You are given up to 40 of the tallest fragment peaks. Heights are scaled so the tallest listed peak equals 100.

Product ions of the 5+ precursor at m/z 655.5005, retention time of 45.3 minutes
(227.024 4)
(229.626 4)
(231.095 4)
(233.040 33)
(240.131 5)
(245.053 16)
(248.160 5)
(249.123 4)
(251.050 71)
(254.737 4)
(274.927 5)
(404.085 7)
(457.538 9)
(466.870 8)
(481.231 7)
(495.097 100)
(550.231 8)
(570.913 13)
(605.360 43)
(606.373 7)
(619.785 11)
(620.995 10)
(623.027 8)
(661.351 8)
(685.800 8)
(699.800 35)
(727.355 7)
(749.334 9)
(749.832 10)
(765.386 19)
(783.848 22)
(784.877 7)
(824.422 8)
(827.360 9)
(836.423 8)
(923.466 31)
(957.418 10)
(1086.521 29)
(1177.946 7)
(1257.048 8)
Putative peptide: TGLGHRSDHYNC[+57.0215]VSSGGQC[+57.0215]LYSAC[+57.0215]PIFTK isolated at M+1 (high)
PTMs: carbamidomethylation on C12, carbamidomethylation on C19 and carbamidomethylation on C24; Molecular formula: C138H210N42O45S3; Calculated mass: 3271.4597 Da; Cleavages seen: 11 of 28; Source protein: Beta-defensin 1 (DEFB1, P60022); Residues: 26-54; Protein's organism: Homo sapiens; Observed mass: 3272.466 Da (M+1 peak)
Fragment annotation:
248.160: y_2
466.870: b_12+++
481.231: b_9++
605.360: y_5
619.785: b_11++
699.800: b_12++
749.334: b_13++
749.832: b_13++ 13C
765.386: y_6
783.848: b_14-H2O++
827.360: b_15-H2O++
836.423: y_7
923.466: y_8
957.418: b_18++
1086.521: y_9

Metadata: Material from Homo sapiens was analysed. Method used for fragmentation: HCD.